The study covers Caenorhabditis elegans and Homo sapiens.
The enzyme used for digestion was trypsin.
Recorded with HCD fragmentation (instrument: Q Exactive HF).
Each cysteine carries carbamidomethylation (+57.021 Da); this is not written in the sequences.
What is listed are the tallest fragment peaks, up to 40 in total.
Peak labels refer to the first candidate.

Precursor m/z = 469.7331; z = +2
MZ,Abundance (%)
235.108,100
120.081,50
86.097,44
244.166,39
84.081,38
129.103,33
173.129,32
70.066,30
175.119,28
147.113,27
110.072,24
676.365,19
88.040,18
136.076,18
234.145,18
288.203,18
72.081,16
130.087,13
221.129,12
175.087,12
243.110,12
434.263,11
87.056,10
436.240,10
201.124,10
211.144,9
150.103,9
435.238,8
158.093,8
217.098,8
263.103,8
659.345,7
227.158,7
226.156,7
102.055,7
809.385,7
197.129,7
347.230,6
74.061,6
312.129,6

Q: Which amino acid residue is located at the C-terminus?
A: That is lysine (K).

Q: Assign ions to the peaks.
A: imm. K-NH3 at 84.081; imm. L/I at 86.097; imm. N at 87.056; a1 at 88.040; imm. F at 120.081; y1-H2O at 129.103; y1-NH3 at 130.087; y1 at 147.113; SL-CO internal at 173.129; SL internal at 201.124; y2 at 234.145; a2 at 235.108; NQ internal at 243.110; b2 at 263.103; y3 at 347.230; y4 at 434.263; y6 at 676.365

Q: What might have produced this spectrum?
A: {"DFNQSLSK": "almost certain, 99%"}

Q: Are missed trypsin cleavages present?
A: Count: 0.

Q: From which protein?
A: MFS domain-containing protein (mct-4, H2L0E6, Caenorhabditis elegans), residues 379 to 386.

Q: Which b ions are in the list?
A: b2.